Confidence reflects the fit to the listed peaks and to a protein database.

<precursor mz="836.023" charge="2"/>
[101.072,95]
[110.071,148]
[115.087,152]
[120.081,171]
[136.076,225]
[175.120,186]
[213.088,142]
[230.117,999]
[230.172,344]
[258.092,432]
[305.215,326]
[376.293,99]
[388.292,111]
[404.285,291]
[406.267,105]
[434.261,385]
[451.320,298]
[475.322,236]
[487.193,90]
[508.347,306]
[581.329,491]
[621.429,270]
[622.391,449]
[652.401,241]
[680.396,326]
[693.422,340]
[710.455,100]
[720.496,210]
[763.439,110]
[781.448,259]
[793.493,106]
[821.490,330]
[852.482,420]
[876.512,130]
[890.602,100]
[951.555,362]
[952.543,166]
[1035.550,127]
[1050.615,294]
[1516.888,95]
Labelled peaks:
* 451.320 = y1 +K(+304.21)
* 508.347 = y2 +G
* 621.429 = y3 +L
* 720.496 = y4 +V
* 890.602 = y6 +AV
* 434.261 = b1 +(+304.21)-E
* 581.329 = b2 +F
* 680.396 = b3 +V
* 781.448 = b4 +T
* 852.482 = b5 +A
* 951.555 = b6 +V
* 1050.615 = b7 +V
* 763.439 = b4-H2O
* 406.267 = a1
* 652.401 = a3
* 120.081 = imm. F
* 305.215 = tag ion
Possible peptides:
#1 (+304.21)-EFVTAVVLGK(+304.21) [0.99]
Modifications: a TMTpro tag on the N-terminus and a TMTpro tag on K10; Share of listed intensity explained: 46%; Bonds covered: 9 of 9; Neutral mass: 1670.031 Da; Order not shown by the fragments: none

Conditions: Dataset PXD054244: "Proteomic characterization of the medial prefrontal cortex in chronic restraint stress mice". organism=Mus musculus. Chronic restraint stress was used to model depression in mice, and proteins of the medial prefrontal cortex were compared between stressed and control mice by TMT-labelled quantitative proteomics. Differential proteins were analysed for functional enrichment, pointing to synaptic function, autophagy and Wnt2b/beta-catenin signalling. The sample: material: medial prefrontal cortex. Enzymatic digestion was performed using trypsin. The instrument used was Orbitrap Fusion Lumos.